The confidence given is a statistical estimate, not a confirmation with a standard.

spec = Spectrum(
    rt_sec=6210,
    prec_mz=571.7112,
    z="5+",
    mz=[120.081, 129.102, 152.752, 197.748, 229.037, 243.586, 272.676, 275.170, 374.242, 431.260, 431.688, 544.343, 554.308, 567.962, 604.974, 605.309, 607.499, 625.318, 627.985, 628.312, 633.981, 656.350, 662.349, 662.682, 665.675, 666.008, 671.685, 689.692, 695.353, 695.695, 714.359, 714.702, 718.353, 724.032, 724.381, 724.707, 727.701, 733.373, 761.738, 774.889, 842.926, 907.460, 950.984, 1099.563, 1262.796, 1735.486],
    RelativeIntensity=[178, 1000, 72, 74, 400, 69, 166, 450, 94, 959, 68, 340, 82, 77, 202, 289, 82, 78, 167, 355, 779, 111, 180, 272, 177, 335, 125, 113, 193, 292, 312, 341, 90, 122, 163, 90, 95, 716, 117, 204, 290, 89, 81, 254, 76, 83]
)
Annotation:
ion	m/z
y3	275.170
y4	374.242
y5	431.260
y6	544.343
y6 2+	272.676
b14 2+	842.926
b15 3+	604.974
b16 3+	633.981
b17 3+	671.685
b18 3+	695.353
b19 3+	714.359
b20 2+	1099.563
b20 3+	733.373
imm(F)	120.081
b15 3+ M+1	605.309
Candidate: KGSDFDC[Carbamidomethyl]ELRLLIHQSLAGGIIGVKGA 0.90
Modified residues: carbamidomethylation on C7; Chemical formula: C125H208N36O38S; Precursor error: +0.9 ppm; Explained intensity: 49%; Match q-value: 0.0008; Protein match: Heterogeneous nuclear ribonucleoprotein K (HNRNPK, P61978); Organism: Homo sapiens; Precursor neutral mass: 2853.520 Da; Order not fixed by the main ion series: K1-H14, K25-A27

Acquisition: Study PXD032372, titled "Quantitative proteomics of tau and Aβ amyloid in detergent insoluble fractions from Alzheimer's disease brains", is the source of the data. Sample source (organism): Homo sapiens. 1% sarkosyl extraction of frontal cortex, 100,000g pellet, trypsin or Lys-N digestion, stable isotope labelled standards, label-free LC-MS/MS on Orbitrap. Sample conditions: material: frontal cortex; clinical group: Alzheimer's disease. Protease: Lys-N. Spectra were recorded on Orbitrap Eclipse using HCD fragmentation.